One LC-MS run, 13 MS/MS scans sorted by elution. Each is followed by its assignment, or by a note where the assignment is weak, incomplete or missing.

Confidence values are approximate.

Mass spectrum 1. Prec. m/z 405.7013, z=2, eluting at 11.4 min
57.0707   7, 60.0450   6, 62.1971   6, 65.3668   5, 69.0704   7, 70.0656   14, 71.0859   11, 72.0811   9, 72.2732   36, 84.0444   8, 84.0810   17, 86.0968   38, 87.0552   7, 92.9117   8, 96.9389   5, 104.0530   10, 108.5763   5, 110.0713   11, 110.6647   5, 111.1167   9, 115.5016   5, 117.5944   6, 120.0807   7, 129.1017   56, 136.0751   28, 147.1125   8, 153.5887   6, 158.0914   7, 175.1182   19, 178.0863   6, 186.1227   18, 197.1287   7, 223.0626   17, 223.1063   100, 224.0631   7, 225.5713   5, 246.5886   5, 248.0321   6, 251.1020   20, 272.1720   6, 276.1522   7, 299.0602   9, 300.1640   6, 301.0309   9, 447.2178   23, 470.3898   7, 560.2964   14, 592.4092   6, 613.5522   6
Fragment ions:
223.11  a(2)
86.10  Imm-L/I
136.08  Imm-Y
447.22  y(5)
251.10  b(2)
84.08  Imm-K-NH3
560.30  y(6)
84.04  Imm-E-H2O
276.15  y(2)
60.05  a(1)
300.16  internal GGGK
Best hit: SYLGGGKE (confidence 85%); or anything else (confidence 15%)

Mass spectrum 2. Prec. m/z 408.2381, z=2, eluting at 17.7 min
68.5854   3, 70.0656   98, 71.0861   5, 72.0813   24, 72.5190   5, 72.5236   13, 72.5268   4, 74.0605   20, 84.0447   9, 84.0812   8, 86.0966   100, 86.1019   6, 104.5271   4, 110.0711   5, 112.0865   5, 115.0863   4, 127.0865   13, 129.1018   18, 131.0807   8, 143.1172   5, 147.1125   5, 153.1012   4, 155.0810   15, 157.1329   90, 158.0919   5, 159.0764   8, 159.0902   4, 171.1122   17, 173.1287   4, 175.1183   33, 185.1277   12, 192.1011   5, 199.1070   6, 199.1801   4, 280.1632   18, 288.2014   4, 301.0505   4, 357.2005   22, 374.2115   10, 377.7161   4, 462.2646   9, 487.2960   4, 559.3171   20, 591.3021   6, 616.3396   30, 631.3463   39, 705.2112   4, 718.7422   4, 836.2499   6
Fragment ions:
86.10  Imm-L/I
157.13  a(2)
631.35  y(6)
175.12  y(1)
185.13  b(2)
374.21  y(3)
84.04  Imm-Q-NH3
112.09  Imm-R-NH3
158.09  y(1)-NH3
487.30  y(4)
Best hit: AIGSLAQR (confidence 95%)

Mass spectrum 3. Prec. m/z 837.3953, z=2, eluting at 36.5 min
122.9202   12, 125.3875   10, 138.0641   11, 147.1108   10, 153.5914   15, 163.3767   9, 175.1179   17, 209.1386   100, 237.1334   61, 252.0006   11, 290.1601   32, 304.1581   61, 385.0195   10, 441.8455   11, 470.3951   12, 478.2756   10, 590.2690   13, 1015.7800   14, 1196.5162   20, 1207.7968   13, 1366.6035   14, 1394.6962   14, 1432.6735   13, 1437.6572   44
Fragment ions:
209.14  a(2)
237.13  b(2)
304.16  y(2)
1437.66  y(14)
290.16  b(3)-H2O
1196.52  y(11)
175.12  y(1)
1366.60  y(13)
478.28  b(5)
Best hit: HVAGLTGANSAEFDER (confidence 90%)

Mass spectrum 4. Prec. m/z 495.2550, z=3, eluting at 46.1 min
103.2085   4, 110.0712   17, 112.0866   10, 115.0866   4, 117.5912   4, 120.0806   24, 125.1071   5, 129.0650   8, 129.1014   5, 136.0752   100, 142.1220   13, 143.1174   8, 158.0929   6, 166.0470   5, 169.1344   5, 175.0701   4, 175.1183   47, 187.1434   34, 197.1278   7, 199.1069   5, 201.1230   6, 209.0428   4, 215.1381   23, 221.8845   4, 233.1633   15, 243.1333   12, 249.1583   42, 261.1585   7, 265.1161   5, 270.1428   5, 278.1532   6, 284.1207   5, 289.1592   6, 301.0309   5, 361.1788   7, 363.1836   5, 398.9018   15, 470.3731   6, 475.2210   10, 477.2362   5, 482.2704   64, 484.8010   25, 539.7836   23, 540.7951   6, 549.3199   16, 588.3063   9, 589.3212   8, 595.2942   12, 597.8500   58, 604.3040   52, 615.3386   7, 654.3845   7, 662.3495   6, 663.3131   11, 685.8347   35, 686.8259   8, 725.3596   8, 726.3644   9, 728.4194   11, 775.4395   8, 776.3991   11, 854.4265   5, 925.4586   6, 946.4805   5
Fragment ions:
136.08  Imm-Y
482.27  y(8)(2+)
604.30  y(10)(2+)
175.12  y(1)
249.16  a(2)
685.83  y(11)(2+)
539.78  y(9)(2+)
595.29  y(10)-H2O(2+)
776.40  y(6)-NH3
663.31  y(5)-NH3
112.09  Imm-R-NH3
361.18  y(3)
158.09  y(1)-NH3
Best hit: LYEDGLIYRGER (confidence 99%)

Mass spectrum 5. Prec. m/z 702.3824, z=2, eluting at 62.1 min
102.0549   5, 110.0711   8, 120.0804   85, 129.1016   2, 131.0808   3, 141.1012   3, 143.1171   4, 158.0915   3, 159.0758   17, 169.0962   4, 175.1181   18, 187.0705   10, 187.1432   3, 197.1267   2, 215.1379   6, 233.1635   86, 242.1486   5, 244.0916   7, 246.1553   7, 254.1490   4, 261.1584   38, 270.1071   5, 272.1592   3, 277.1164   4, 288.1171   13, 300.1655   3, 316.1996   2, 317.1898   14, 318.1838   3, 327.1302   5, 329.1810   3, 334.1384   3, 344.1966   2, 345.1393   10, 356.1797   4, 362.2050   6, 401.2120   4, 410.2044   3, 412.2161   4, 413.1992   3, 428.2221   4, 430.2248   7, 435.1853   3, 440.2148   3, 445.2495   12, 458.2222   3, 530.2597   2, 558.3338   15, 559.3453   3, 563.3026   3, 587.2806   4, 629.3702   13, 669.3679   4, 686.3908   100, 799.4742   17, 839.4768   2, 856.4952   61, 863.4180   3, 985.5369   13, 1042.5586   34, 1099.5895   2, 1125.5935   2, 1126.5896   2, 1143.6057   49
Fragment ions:
686.39  y(7)
233.16  a(2)
120.08  Imm-F
856.50  y(9)
1143.61  y(12)
261.16  b(2)
1042.56  y(11)
175.12  y(1)
159.08  internal TG
799.47  y(8)
558.33  y(5)
317.19  y(3)
629.37  y(6)
985.54  y(10)
288.12  internal TGE
445.25  y(4)
187.07  internal GE
345.14  internal TGEG
244.09  internal GEG
246.16  y(2)
215.14  internal LT
362.21  b(3)
102.05  Imm-E
242.15  internal LQ
270.11  internal TGE-H2O
254.15  internal LTG-H2O
428.22  y(4)-NH3
587.28  b(6)-H2O
669.37  y(7)-NH3
401.21  b(4)-H2O
563.30  y(12)-H2O(2+)
187.14  internal LT-CO
272.16  internal LTG
158.09  y(1)-NH3
300.17  y(3)-NH3
131.08  internal TG-CO
1126.59  y(12)-NH3
1125.59  y(12)-H2O
530.26  b(5)-H2O
344.20  b(3)-H2O
197.13  internal LT-H2O
839.48  y(9)-NH3
Best hit: FLTGEGIGALQAAR (confidence 99%)

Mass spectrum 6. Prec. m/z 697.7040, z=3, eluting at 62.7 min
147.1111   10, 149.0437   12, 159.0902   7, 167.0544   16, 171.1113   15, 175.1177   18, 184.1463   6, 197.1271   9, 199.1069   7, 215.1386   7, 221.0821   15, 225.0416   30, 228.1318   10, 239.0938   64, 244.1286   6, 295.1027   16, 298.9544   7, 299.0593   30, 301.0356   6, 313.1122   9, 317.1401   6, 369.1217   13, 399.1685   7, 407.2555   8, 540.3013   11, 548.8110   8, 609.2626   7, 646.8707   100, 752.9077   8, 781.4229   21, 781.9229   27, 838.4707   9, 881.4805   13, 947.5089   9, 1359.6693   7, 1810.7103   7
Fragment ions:
646.87  y(12)(2+)
781.92  y(15)(2+)+i
781.42  y(15)(2+)
175.12  y(1)
171.11  a(2)
881.48  y(17)(2+)
540.30  y(10)-NH3(2+)
548.81  y(10)(2+)
752.91  y(14)(2+)
407.26  y(7)(2+)
199.11  b(2)
399.17  b(4)-H2O
Best hit: TPMSLGPDPVPADRVNVIGR (confidence 90%)

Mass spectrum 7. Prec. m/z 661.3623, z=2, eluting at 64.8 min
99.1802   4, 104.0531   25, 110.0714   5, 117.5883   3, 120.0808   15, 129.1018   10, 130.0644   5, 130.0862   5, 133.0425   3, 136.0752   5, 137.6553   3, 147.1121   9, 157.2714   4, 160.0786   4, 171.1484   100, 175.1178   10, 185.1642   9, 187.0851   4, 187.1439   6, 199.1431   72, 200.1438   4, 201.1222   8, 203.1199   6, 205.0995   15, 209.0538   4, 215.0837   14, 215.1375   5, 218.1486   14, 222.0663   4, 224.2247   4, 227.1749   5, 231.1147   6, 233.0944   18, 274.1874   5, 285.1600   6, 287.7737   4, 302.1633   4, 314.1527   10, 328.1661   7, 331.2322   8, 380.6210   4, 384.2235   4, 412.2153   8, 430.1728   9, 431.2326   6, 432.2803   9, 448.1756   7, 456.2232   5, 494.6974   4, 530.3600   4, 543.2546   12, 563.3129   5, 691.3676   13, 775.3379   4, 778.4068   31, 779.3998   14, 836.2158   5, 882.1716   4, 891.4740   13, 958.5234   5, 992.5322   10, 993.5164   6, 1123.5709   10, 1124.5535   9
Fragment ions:
171.15  a(2)
199.14  b(2)
778.41  y(8)
104.05  Imm-M
233.09  internal MT
205.10  internal MT-CO
215.08  internal MT-H2O
218.15  y(2)
691.37  y(7)
1123.57  y(11)
129.10  y(1)-H2O
992.53  y(10)
432.28  y(4)
147.11  y(1)
201.12  y(2)-NH3
331.23  y(3)
203.12  internal VM-CO
231.11  internal VM
431.23  b(4)
187.14  internal TL-CO
215.14  internal TL
130.09  y(1)-NH3
563.31  y(5)
Best hit: VVMTLSGAMTIAK (confidence 99%)

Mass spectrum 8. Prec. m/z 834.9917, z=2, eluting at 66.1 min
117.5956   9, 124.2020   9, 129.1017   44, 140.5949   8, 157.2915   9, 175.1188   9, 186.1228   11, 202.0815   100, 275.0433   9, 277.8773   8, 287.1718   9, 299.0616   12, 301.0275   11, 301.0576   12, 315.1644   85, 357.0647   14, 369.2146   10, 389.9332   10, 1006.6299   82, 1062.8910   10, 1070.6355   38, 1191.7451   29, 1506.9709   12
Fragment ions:
202.08  b(2)
315.16  b(3)
1070.64  y(9)
186.12  internal GK
287.17  a(3)
175.12  y(1)
Best hit: SNIVGKPLALM[+15.9949]LLQR (confidence 90%)

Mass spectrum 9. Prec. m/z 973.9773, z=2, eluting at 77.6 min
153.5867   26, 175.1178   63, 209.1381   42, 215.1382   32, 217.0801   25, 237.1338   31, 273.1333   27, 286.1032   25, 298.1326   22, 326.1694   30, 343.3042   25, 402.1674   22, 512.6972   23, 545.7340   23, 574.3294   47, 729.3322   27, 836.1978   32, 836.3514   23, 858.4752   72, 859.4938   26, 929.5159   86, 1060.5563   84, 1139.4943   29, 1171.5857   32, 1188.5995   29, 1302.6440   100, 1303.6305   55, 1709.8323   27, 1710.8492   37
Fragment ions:
1302.64  y(12)
929.52  y(9)
1060.56  y(10)
858.48  y(8)
175.12  y(1)
574.33  y(5)
1171.59  y(11)-NH3
215.14  a(2)
326.17  b(3)-H2O
1188.60  y(11)
217.08  internal TD
Best hit: ELTDSVNQMAGNLTAQVR (confidence 90%)

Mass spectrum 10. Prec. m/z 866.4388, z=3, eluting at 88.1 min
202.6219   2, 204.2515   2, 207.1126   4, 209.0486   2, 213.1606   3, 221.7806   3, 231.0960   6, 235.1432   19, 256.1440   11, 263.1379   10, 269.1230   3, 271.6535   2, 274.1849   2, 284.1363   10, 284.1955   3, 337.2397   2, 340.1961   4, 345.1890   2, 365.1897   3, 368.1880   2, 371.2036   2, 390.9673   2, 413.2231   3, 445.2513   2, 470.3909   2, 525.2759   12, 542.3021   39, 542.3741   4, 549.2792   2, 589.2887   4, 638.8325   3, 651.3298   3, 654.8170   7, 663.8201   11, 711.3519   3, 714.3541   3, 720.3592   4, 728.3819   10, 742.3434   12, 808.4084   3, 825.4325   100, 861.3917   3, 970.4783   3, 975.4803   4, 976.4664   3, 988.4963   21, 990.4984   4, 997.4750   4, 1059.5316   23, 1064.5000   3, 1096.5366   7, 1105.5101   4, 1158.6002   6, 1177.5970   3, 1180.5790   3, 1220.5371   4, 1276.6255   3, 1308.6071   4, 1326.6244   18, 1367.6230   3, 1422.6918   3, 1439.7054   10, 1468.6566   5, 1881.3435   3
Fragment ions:
825.43  y(7)
542.30  y(5)
1059.53  y(9)
988.50  y(8)
235.14  a(2)
1326.62  b(12)
742.34  b(6)
525.28  y(5)-NH3
256.14  internal PW-CO
663.82  b(12)(2+)
284.14  internal PW
1439.71  b(13)
728.38  y(6)
263.14  b(2)
654.82  b(12)-H2O(2+)
1096.54  b(10)
1158.60  y(10)
231.10  internal TE
997.48  b(9)
1308.61  b(12)-H2O
720.36  b(13)(2+)
269.12  internal PGN
284.20  internal LVA
365.19  internal NLH
714.35  a(6)
711.35  y(6)-NH3
808.41  y(7)-NH3
213.16  internal LV
413.22  y(7)(2+)
1422.69  b(13)-NH3
274.18  y(2)
271.65  y(5)(2+)
371.20  y(3)-NH3
445.25  y(4)
368.19  internal PGNV
Best hit: YVDNLHPSAVTELVAYPWPGNVR (confidence 99%)

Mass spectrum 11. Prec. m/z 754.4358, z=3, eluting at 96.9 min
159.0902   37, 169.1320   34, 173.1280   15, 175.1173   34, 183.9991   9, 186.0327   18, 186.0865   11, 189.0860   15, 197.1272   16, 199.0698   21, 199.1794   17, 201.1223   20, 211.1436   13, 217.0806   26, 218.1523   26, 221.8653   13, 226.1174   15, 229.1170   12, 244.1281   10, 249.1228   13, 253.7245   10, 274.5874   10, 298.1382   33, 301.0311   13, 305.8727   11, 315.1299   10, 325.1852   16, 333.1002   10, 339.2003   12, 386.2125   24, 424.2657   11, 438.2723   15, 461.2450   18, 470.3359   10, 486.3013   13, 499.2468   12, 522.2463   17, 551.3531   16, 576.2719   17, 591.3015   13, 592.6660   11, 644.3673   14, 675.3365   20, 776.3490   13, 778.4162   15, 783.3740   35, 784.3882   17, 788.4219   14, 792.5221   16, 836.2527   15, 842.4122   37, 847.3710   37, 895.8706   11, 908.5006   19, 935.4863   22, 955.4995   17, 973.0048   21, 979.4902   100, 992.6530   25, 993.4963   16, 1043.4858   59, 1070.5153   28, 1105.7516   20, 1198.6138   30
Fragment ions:
979.49  y(10)-CH4SO
1043.49  y(10)
847.37  y(8)
783.37  y(8)-CH4SO
169.13  b(3)-H2O(2+)
175.12  y(1)
218.15  b(4)-NH3(2+)
992.65  b(9)
386.21  y(4)
1105.75  b(10)
522.25  y(10)(2+)
551.35  internal PLNLI
792.52  b(7)
325.19  internal PLN
438.27  internal LPLN
776.35  y(7)
315.13  internal AEN
Best hit: LKLPLNLISILPVAENM[+15.9949]PGGR (confidence 90%)
Probable co-eluting peptide: IVGHQTNGWWFFLVDQASR (3+, m/z 754.38): y(4) 461.25, y(5) 576.27, y(6) 675.34, y(7) 788.42, y(8) 935.49

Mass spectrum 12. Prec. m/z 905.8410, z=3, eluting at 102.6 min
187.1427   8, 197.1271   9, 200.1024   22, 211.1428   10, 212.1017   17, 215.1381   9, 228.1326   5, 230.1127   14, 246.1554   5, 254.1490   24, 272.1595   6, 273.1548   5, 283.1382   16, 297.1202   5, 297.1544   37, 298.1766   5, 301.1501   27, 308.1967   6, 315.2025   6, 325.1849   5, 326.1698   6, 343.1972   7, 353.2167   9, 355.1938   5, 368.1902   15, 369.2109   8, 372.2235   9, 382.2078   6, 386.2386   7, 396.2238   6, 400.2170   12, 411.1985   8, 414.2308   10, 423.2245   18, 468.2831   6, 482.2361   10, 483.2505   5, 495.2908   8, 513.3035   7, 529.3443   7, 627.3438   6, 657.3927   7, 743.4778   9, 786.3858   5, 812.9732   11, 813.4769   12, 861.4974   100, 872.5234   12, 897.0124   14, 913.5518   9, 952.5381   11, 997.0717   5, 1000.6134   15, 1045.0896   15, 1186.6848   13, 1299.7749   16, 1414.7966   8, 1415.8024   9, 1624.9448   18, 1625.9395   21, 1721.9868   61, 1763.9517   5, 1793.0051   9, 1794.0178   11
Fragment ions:
861.50  y(15)(2+)
1721.99  y(15)
297.15  internal PAQ
301.15  internal TGAA
254.15  b(3)-H2O
200.10  internal AQ
1625.94  y(14)+i
423.22  internal PPLD
1624.94  y(14)
212.10  internal NP
1299.77  y(11)
283.14  internal NPA
368.19  internal PAQA
1045.09  y(19)(2+)
1000.61  y(9)
897.01  y(16)(2+)
230.11  internal TGA
1186.68  y(10)
872.52  y(8)
813.48  y(14)(2+)+i
952.54  y(17)-NH3(2+)
812.97  y(14)(2+)
1794.02  y(16)+i
414.23  b(5)
211.14  internal PL
215.14  b(2)
743.48  y(7)
197.13  b(2)-H2O
1793.01  y(16)
1415.80  y(12)+i
1414.80  y(12)
187.14  a(2)
495.29  b(6)-H2O
411.20  internal NPAQ
529.34  y(5)
386.24  a(5)
513.30  b(6)
343.20  b(4)
396.22  b(5)-H2O
272.16  b(3)
315.20  a(4)
308.20  internal PPL
627.34  b(7)
382.21  internal AVNP
326.17  internal PLD
246.16  y(2)
325.18  b(4)-H2O
Best hit: LTGAAVNPAQAPPLDLWKETLAVLAR (confidence 99%)

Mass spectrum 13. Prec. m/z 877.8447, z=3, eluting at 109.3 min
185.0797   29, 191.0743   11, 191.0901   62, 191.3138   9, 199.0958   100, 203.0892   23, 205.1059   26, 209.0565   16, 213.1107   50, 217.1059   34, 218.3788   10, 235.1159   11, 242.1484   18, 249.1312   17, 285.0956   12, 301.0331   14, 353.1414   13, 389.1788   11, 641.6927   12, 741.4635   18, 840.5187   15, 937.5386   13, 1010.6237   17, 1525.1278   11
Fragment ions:
242.15  b(3)
741.46  y(7)
1010.62  y(10)
840.52  y(8)
Best hit: VAAMPGAELVISAIVGAAGLVPTLAAIR (confidence 60%); or anything else (confidence 40%)

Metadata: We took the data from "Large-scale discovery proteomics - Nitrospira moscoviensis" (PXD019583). Origin (species): Nitrospira moscoviensis. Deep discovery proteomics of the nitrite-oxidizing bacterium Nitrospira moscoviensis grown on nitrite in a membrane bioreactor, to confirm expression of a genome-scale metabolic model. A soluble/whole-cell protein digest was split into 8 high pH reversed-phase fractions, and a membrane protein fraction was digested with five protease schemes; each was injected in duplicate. Soluble proteins: bead/sonication lysis, TCA precipitation, urea, DTT/IAM, trypsin, high pH RP fractionation (8 fractions). Membranes: French press, ultracentrifugation, DDM solubilisation, LysC/trypsin/chymotrypsin digests, Oasis HLB. Nano-LC DDA on Q Exactive Plus, duplicate injections. The sample: run type: fraction series; strain: M-1; genome: NZ_CP011801.1; material: cells; medium: NOB mineral salts medium with nitrite; setting: membrane bioreactor, steady state; extract: soluble protein fraction, high pH reversed-phase fractionated; fraction: high pH fraction 8. Digest: trypsin.